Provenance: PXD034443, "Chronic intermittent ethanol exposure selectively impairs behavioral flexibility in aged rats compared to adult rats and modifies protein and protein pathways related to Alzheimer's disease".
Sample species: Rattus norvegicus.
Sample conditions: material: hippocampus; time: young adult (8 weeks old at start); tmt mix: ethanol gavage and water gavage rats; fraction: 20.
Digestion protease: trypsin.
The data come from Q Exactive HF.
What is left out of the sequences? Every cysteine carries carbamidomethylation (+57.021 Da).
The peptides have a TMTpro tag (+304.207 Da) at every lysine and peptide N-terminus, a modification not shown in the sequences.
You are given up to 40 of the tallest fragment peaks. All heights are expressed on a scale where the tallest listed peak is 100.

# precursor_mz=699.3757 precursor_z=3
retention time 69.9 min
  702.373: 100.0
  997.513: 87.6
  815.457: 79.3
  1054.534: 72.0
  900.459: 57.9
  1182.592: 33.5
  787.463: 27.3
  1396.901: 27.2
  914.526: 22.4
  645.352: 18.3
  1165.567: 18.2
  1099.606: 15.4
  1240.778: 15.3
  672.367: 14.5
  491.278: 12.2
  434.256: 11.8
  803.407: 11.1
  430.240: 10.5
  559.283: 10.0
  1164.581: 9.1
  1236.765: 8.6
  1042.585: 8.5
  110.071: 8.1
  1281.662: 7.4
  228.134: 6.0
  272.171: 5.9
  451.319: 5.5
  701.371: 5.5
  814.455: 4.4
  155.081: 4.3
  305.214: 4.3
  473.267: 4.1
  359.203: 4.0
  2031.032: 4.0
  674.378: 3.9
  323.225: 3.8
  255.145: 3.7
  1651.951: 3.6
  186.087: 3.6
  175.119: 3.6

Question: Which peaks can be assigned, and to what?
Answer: 175.119 -> y1 +R | 272.171 -> y2 +P | 359.203 -> y3 +S | 430.240 -> y4 +A | 559.283 -> y5 +E | 672.367 -> y6 +L | 803.407 -> y7 +M | 900.459 -> y8 +P | 997.513 -> y9 +P | 1054.534 -> y10 +G | 1182.592 -> y11 +Q | 1281.662 -> y12 +V | 434.256 -> b1 +E | 491.278 -> b2 +G | 645.352 -> b4 +PG | 702.373 -> b5 +G | 815.457 -> b6 +I | 914.526 -> b7 +V | 1042.585 -> b8 +Q | 1099.606 -> b9 +G | 255.145 -> y2-NH3 | 1164.581 -> y11-H2O | 1165.567 -> y11-NH3 | 473.267 -> b2-H2O | 674.378 -> a5 | 787.463 -> a6 | 155.081 -> GP internal | 186.087 -> QG internal | 228.134 -> VQ internal | 305.214 -> tag ion

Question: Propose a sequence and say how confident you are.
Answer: {"EGPGGIVQGPPMLEASPR": "near certain, 99%"}

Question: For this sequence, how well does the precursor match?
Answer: The expected m/z is 699.3758, making the error -0.2 ppm.

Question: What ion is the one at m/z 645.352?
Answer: It is b4 at m/z 645.352: the first 4 residues (EGPG), charge 1+.